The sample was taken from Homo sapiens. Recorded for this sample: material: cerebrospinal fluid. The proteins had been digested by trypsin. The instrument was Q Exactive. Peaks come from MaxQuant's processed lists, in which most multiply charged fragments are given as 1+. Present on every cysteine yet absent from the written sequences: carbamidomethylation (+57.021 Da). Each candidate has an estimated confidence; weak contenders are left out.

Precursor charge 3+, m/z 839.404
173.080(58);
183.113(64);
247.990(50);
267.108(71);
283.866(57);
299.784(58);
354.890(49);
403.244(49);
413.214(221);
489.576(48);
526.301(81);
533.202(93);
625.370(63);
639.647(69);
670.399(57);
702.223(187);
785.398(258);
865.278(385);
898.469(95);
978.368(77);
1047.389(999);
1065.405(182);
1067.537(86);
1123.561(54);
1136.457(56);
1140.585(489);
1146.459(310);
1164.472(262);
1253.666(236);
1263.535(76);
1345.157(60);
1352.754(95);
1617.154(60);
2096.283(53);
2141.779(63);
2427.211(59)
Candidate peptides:
- M[Oxidation]PCAED[Dehydrated]YLSVVLNQLCVLHEK - 60%
- M[Oxidation]PCAE[Dehydrated]DYLSVVLNQLCVLHEK - 20%
From protein: Albumin (ALB, P02768)
Residues: 470-490
Species: Homo sapiens
Ions assigned (top candidate):
173.080(58) ?;
183.113(64) ?;
247.990(50) ?;
267.108(71) HE internal;
283.866(57) ?;
299.784(58) ?;
354.890(49) ?;
403.244(49) ?;
413.214(221) y3;
489.576(48) ?;
526.301(81) y4;
533.202(93) ?;
625.370(63) y5;
639.647(69) ?;
670.399(57) ?;
702.223(187) b6;
785.398(258) y6;
865.278(385) b7;
898.469(95) y7;
978.368(77) b8;
1047.389(999) b9-H2O;
1065.405(182) b9;
1067.537(86) ?;
1123.561(54) y9-NH3;
1136.457(56) ?;
1140.585(489) y9;
1146.459(310) b10-H2O;
1164.472(262) b10;
1253.666(236) y10;
1263.535(76) b11;
1345.157(60) ?;
1352.754(95) y11;
1617.154(60) ?;
2096.283(53) ?;
2141.779(63) ?;
2427.211(59) ?